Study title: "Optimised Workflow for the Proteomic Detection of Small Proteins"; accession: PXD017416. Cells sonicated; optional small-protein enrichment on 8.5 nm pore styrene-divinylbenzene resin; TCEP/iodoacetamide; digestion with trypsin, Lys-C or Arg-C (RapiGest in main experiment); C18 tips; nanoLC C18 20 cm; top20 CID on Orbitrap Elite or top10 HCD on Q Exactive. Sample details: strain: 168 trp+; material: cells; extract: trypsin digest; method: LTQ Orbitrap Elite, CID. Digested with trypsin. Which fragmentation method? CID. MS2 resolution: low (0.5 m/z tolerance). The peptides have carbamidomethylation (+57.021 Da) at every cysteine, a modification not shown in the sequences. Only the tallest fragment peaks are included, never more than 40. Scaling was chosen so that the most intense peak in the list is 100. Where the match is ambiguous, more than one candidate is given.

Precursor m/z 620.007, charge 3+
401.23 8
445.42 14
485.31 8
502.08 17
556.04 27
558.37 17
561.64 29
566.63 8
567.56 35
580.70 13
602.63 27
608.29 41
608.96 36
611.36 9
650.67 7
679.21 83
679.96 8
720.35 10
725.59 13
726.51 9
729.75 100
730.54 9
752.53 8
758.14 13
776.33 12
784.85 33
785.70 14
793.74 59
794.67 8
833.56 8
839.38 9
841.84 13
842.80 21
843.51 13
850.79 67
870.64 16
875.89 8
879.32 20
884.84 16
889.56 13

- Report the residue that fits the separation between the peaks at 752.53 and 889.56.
  The residue mass of histidine (H) is 137.06, which matches the gap of 137.03.

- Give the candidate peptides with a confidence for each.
  #1 TGNQTGALLLHYLLSEK [99%]

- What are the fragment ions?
  752.53 -> y6; 889.56 -> y7 +H; 445.42 -> y7(2+); 558.37 -> y9(2+) +LL; 650.67 -> y11(2+) +AL; 679.21 -> y12(2+) +G; 729.75 -> y13(2+) +T; 793.74 -> y14(2+) +Q; 850.79 -> y15(2+) +N; 567.56 -> y15(3+); 879.32 -> y16(2+) +G; 401.23 -> b4; 485.31 -> b10(2+) or b5-NH3; 502.08 -> y8(2+) or b5

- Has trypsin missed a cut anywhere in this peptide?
  It has none.

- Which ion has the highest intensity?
  The ion y13(2+) accounts for m/z 729.75: the last 13 residues (TGALLLHYLLSEK), charge 2+.

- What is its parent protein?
  Phosphoglucomutase (pgcA, P18159), residues 324 to 340.

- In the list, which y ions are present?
  y6, y7, y9, y11, y12, y13, y14, y15 and y16.